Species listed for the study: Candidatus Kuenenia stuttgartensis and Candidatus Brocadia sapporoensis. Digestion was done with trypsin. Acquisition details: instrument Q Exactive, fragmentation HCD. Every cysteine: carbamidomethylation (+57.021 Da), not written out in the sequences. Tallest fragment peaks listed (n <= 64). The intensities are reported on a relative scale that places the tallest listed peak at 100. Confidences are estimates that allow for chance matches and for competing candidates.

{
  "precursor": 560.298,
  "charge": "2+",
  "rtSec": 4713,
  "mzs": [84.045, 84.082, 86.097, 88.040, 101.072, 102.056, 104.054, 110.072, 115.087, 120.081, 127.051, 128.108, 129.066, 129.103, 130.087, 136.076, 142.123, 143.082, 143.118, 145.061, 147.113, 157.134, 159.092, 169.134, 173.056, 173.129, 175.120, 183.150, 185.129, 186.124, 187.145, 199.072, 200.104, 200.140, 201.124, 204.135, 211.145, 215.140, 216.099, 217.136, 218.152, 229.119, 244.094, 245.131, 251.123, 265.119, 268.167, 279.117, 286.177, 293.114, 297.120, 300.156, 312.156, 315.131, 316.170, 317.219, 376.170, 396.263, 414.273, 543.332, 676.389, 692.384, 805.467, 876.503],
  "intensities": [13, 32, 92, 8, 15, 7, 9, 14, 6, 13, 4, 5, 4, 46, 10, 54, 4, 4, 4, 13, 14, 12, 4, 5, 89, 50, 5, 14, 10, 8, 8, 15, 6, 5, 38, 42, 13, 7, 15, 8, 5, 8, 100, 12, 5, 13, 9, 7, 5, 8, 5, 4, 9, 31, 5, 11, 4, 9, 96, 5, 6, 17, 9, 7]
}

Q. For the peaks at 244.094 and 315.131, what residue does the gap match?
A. Observed 71.037, residue mass 71.037, matched to alanine (A).

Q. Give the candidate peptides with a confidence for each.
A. DGAALMFPLGK (99%)

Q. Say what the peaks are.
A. 84.08 = K-NH3 immonium; 86.10 = L/I immonium; 88.04 = a1; 101.07 = int(GA-CO); 104.05 = M immonium; 115.09 = int(AA-CO); 120.08 = F immonium; 129.07 = int(GA); 129.10 = y1-H2O; 130.09 = y1-NH3; 143.08 = int(AA); 145.06 = a2; 147.11 = y1; 157.13 = int(AL-CO); 173.06 = b2; 183.15 = int(PL-CO); 185.13 = int(AL); 186.12 = y2-H2O; 200.10 = int(GAA); 204.14 = y2; 211.15 = int(PL); 216.10 = a3; 217.14 = int(LM-CO); 244.09 = b3; 245.13 = int(LM); 251.12 = int(MF-CO); 268.17 = int(PLG); 279.12 = int(MF); 297.12 = b4-H2O; 315.13 = b4; 316.17 = int(ALM); 317.22 = y3; 376.17 = int(MFP); 396.26 = y4-H2O; 414.27 = y4; 692.38 = y6; 805.47 = y7; 876.50 = y8

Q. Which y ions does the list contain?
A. y1, y2, y3, y4, y6, y7 and y8.

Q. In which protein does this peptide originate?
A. Nitrite oxidoreductase subunit C (nrxC, Q1PZD4, Kuenenia stuttgartiensis), residues 132 to 142; the same sequence is also encoded elsewhere (other genes: 1).

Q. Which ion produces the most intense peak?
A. It is b3 at m/z 244.094: the first 3 residues (DGA), charge 1+.